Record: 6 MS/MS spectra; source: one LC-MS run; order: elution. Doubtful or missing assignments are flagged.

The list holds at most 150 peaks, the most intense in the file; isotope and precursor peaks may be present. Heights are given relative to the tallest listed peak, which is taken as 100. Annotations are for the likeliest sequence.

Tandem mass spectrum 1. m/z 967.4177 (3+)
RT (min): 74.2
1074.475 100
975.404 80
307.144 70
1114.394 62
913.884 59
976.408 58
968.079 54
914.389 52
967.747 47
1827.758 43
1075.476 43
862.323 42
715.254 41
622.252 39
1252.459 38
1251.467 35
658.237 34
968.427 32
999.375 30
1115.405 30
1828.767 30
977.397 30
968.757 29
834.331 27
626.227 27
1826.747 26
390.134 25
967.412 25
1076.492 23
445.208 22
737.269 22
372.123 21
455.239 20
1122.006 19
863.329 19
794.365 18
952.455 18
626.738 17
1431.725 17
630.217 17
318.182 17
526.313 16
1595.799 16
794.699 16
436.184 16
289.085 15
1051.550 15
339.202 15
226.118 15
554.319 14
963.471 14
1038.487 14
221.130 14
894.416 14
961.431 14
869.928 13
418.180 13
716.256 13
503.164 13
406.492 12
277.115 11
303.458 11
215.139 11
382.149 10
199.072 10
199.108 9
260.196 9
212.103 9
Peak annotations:
- 1074.475: b9
- 975.404: b8
- 307.144: y2
- 1114.394: y9
- 913.884: y15(2+)
- 976.408: b8 iso1
- 968.079: parent(3+) iso2
- 914.389: y15(2+) iso1
- 967.747: parent(3+) iso1
- 1827.758: y15 iso1
- 1075.476: b9 iso1
- 862.323: b7
- 715.254: b6
- 622.252: y5
- 1252.459: y10 iso1
- 1251.467: y10
- 658.237: b5
- 999.375: y8
- 1115.405: y9 iso1
- 1828.767: y15 iso2
- 834.331: a7
- 626.227: y10(2+)
- 1826.747: y15
- 390.134: b3
- 967.412: parent(3+)
- 737.269: y6
- 372.123: b3-18
- 455.239: int HGFL
- 1122.006: y19(2+)
- 863.329: b7 iso1
- 318.182: int GFL
- 436.184: y3
- 289.085: b2
- 418.180: y3-18
- 716.256: b6 iso1
- 503.164: b4-18
- 215.139: int TL
- 199.108: int PT
Top hit: [+26.0157]-M[+15.9949]DTMHGFLVPTYTLHDFDDGEEC[+57.0215]K
Confidence: good
Calculated monoisotopic mass: 2899.2139 Da
Mass error: +6.0 ppm
Observed mass: 2899.231 Da
Order taken from the database: M1-D2, M4-H5, P10-L14, F17-D18, G20-E21, C23-K24

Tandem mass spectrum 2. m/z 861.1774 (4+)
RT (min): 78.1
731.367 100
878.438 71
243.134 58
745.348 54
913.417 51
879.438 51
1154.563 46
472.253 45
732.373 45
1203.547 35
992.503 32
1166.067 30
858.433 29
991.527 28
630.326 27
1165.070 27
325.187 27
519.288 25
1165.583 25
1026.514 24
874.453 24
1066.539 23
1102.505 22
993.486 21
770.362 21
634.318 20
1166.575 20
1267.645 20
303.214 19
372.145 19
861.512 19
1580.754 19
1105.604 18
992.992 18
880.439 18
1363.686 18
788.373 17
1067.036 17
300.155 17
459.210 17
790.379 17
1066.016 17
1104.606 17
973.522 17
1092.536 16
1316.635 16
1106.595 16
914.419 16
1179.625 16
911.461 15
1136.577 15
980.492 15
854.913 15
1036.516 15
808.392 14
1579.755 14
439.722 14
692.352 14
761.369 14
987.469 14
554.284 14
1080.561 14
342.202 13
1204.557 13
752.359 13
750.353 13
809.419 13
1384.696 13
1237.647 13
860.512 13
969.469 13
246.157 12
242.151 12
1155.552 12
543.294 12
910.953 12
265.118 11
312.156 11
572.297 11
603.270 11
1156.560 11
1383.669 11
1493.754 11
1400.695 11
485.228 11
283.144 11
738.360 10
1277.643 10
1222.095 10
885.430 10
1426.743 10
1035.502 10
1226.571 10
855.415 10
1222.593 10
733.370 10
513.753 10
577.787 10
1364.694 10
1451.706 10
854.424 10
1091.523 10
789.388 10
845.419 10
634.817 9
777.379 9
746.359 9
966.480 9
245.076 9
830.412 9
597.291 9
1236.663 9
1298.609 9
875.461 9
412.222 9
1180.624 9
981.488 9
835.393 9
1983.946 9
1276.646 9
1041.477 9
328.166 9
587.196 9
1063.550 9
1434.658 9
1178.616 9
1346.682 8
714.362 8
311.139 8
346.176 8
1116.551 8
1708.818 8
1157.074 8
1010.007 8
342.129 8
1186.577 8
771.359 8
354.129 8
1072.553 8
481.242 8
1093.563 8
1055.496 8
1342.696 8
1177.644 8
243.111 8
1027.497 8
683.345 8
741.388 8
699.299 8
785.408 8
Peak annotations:
- 731.367: y6
- 878.438: y7
- 243.134: b2
- 879.438: y7 iso1
- 732.373: y6 iso1
- 992.503: y17(2+)
- 991.527: y8
- 630.326: y11-17(2+)
- 1165.070: y20(2+)
- 325.187: int PLN
- 519.288: y4
- 770.362: b7-18
- 634.318: y5
- 303.214: y2
- 1580.754: y14 iso1
- 1105.604: y9 iso1
- 880.439: y7 iso2
- 1363.686: y12
- 788.373: b7
- 459.210: int EVET
- 790.379: y14(2+)
- 1066.016: y18(2+)
- 1104.606: y9
- 973.522: y8-18
- 911.461: y16(2+) iso1
- 980.492: b9-18
- 1579.755: y14
- 439.722: y7(2+)
- 554.284: b5-18
- 342.202: b3
- 910.953: y16(2+)
- 572.297: b5
- 738.360: y13-17(2+)
- 1277.643: y11 iso1
- 1222.095: y21(2+)
- 885.430: b8
- 1222.593: y21(2+) iso1
- 733.370: y6 iso2
- 1364.694: y12 iso1
- 854.424: y15(2+)
- 845.419: y15-18(2+)
- 412.222: int SPLN
- 981.488: b9-18 iso1
- 1983.946: y17
- 1276.646: y11
- 328.166: int PTF-18
- 1346.682: y12-17
- 346.176: int PTF
- 1116.551: y19(2+)
- 771.359: b7-18 iso1
Top hit: IEVETESPLNPTFYLQSESGDLIFPDTDRK at M+1
Confidence: firm
Calculated monoisotopic mass: 3439.6671 Da
Observed mass: 3440.680 Da (M+1 peak)
Order taken from the database: I1-E2, E4-T5, E6-S7, S17-E18, G20-D21, T27-D28, R29-K30

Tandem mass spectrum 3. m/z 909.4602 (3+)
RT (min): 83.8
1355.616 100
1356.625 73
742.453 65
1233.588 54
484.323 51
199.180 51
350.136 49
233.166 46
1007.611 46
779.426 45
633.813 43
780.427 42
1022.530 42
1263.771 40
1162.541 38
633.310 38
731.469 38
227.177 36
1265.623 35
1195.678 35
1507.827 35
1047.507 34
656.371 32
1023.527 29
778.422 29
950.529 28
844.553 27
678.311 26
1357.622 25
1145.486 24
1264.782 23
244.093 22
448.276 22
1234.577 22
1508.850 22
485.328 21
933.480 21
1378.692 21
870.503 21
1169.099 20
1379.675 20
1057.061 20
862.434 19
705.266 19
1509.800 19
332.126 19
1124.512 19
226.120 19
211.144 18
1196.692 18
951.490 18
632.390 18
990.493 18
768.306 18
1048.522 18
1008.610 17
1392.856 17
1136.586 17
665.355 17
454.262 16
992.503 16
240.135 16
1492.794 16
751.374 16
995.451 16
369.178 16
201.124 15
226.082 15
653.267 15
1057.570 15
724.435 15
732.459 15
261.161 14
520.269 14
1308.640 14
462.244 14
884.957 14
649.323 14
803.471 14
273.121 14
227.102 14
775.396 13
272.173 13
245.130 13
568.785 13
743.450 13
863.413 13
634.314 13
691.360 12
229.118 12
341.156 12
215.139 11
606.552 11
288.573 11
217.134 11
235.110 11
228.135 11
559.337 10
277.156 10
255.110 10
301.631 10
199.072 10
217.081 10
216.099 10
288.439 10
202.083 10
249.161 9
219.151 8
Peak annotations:
- 1233.588: y12
- 633.813: b12(2+) iso1
- 1022.530: b10
- 1162.541: y11
- 633.310: b12(2+)
- 1265.623: b12
- 1047.507: y10
- 1023.527: b10 iso1
- 933.480: y8
- 1378.692: b13
- 862.434: y7
- 951.490: b9
- 990.493: y9
- 1136.586: b11
- 751.374: b7
- 649.323: y5
- 568.785: b11(2+)
- 634.314: b12(2+) iso2
Top hit: SALEHVNSLANELIADGGANVEELMK at M+2
Confidence: firm
Calculated monoisotopic mass: 2723.3436 Da
Observed mass: 2725.359 Da (M+2 peak)
Order taken from the database: S1-N7, S8-L9, N20-V21, E22-K26

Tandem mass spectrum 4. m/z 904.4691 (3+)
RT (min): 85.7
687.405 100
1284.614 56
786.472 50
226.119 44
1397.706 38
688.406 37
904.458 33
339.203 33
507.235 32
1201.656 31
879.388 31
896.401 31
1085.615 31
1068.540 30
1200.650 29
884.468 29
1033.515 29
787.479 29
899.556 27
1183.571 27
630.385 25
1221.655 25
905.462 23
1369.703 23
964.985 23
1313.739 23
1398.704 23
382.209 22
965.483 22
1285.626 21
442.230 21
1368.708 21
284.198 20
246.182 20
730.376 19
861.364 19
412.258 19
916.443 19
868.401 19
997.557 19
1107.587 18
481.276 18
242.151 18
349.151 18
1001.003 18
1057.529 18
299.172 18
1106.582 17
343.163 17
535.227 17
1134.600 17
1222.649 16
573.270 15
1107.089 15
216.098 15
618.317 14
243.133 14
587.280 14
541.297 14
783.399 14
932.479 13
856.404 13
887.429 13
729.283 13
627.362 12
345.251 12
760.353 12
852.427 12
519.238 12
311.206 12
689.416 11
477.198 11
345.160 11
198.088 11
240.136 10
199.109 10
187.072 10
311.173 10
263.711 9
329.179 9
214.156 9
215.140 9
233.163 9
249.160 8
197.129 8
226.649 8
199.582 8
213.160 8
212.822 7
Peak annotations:
- 687.405: y7
- 786.472: y8
- 688.406: y7 iso1
- 339.203: int PQL
- 507.235: a4
- 1201.656: y12 iso1
- 896.401: b7
- 1085.615: y11
- 1200.650: y12
- 787.479: y8 iso1
- 899.556: y9
- 630.385: y6
- 1313.739: y13
- 246.182: y2
- 730.376: int PQLYLD
- 868.401: a7
- 349.151: b3
- 343.163: int GGLD
- 535.227: b4
- 587.280: int PTYPQ
- 345.251: y3
Top hit: FSNWPTYPQLYLDGELVGGLDVVK at M+1
Confidence: firm
Calculated monoisotopic mass: 2709.3690 Da
Observed mass: 2710.385 Da (M+1 peak)
Order taken from the database: F1-N3, P5-Y7, P8-Y11, G14-E15, G19-D21, V23-K24

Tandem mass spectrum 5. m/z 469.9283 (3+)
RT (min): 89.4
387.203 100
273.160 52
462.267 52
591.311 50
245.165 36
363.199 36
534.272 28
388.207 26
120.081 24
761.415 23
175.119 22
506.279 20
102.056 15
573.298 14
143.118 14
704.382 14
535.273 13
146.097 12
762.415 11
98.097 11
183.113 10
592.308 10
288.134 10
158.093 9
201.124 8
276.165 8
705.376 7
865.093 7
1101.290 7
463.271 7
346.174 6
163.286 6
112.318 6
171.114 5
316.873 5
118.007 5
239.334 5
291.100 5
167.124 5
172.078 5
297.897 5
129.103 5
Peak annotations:
- 387.203: b3
- 273.160: b2
- 462.267: y4
- 591.311: y5
- 245.165: a2
- 363.199: y3
- 534.272: b4
- 388.207: b3 iso1
- 120.081: imm F
- 761.415: y7
- 175.119: y1
- 506.279: a4
- 102.056: imm E
- 573.298: y5-18
- 143.118: int LG-28
- 704.382: b6
- 535.273: b4 iso1
- 762.415: y7 iso1
- 98.097: a1
- 158.093: y1-17
- 276.165: y2
- 463.271: y4 iso1
- 346.174: y3-17
- 171.114: int LG
Top hit: [+26.0157]-VFNFLGLEVSTR
Confidence: good
Calculated monoisotopic mass: 1406.7558 Da
Mass error: +5.2 ppm
Observed mass: 1406.763 Da
Order taken from the database: V1-F2

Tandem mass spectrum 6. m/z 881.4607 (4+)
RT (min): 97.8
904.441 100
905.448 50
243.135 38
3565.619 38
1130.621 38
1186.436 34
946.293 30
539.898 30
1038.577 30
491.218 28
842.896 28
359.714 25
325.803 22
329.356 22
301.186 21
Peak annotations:
- 904.441: y8
- 905.448: y8 iso1
- 1130.621: y10
- 491.218: b4
- 301.186: y3
Top hit: VFDEVSSLVSSNGLNM[+15.9949]LINNAGILLPYEVDGPK at M+2
Confidence: tentative
Could also be: VFDEVSSLVSSN[+0.9840]GLNM[+15.9949]LINNAGILLPYEVDGPK at M+1, speculative
Observed mass: 3521.814 Da (M+2 peak)

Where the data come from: Digest: trypsin. Fragmented using HCD.